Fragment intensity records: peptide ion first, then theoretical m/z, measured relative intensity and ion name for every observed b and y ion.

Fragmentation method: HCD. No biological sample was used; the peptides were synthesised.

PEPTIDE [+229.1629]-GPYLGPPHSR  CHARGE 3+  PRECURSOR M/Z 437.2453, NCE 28
> 175.119	3 [y1]
> 200.109	4 [y3²⁺]
> 248.635	9 [y4²⁺]
> 262.151	4 [y2]
> 287.192	14 [b1]
> 297.161	50 [y5²⁺]
> 325.672	20 [y6²⁺]
> 384.244	5 [b2]
> 399.210	9 [y3]
> 496.263	77 [y4]
> 547.308	100 [b3]
> 593.315	31 [y5]
> 650.337	43 [y6]
> 660.392	17 [b4]
> 717.413	51 [b5]
> 763.421	4 [y7]

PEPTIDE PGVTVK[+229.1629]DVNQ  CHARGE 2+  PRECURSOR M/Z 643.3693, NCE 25
> 147.076	83 [y1]
> 155.081	45 [b2]
> 254.150	56 [b3]
> 261.119	100 [y2]
> 355.198	43 [b4]
> 463.779	33 [b7²⁺]
> 475.215	21 [y4]
> 513.313	26 [b8²⁺]
> 570.335	26 [b9²⁺]
> 832.473	37 [y5]
> 926.551	24 [b7]
> 1025.619	20 [b8]

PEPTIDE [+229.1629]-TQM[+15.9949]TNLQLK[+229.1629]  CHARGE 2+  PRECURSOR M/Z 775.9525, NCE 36
> 331.218	45 [b1]
> 376.276	100 [y1]
> 459.276	44 [b2]
> 489.360	53 [y2]
> 617.418	53 [y3]
> 730.502	29 [y4]
> 821.402	14 [b5]
> 844.545	71 [y5]
> 934.487	15 [b6]
> 945.593	38 [y6]
> 1062.545	26 [b7]
> 1175.629	9 [b8]

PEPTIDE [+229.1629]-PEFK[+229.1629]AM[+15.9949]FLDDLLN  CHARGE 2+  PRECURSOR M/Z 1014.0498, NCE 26
> 246.145	2 [y2]
> 456.266	5 [b2]
> 589.836	3 [b6²⁺]
> 603.334	1 [b3]
> 663.370	4 [b7²⁺]
> 719.912	11 [b8²⁺]
> 777.426	43 [b9²⁺]
> 786.421	1 [y11²⁺]
> 834.939	60 [b10²⁺]
> 849.435	2 [y7]
> 891.481	57 [b11²⁺]
> 948.023	100 [b12²⁺]
> 960.592	3 [b4]
> 1031.629	1 [b5]
> 1178.664	1 [b6]

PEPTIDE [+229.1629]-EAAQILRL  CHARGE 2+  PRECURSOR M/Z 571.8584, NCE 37
> 132.102	6 [y1]
> 288.203	11 [y2]
> 359.213	28 [b1]
> 401.287	6 [y3]
> 430.250	17 [b2]
> 501.287	33 [b3]
> 506.311	44 [b7²⁺]
> 629.346	100 [b4]
> 713.467	11 [y6]
> 742.430	61 [b5]
> 784.504	33 [y7]
> 855.514	17 [b6]

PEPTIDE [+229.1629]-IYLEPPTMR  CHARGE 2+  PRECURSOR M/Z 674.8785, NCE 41
> 175.119	37 [y1]
> 306.159	6 [y2]
> 343.254	39 [b1]
> 504.260	6 [y4]
> 506.318	45 [b2]
> 601.313	100 [y5]
> 619.402	31 [b3]
> 730.355	2 [y6]
> 748.444	50 [b4]
> 843.439	5 [y7]
> 845.497	3 [b5]
> 1006.503	13 [y8]

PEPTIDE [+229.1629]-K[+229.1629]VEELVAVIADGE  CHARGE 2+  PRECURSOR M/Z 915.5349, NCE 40
> 148.060	4 [y1]
> 205.082	8 [y2]
> 320.109	3 [y3]
> 391.146	1 [y4]
> 578.871	100 [b6²⁺]
> 587.428	7 [b1]
> 614.389	91 [b7²⁺]
> 663.924	8 [b8²⁺]
> 686.497	2 [b2]
> 815.539	4 [b3]
> 944.582	10 [b4]
> 1057.666	8 [b5]
> 1156.734	6 [b6]
> 1227.771	6 [b7]
> 1326.840	1 [b8]

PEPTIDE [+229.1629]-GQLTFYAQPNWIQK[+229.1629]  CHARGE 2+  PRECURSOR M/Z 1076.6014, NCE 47
> 287.192	48 [b1]
> 376.276	25 [y1]
> 415.250	100 [b2]
> 504.334	18 [y2]
> 528.334	45 [b3]
> 617.418	6 [y3]
> 629.382	55 [b4]
> 776.450	29 [b5]
> 803.498	3 [y4]
> 939.514	14 [b6]
> 1010.551	6 [b7]
> 1014.593	2 [y6]
> 1138.609	2 [b8]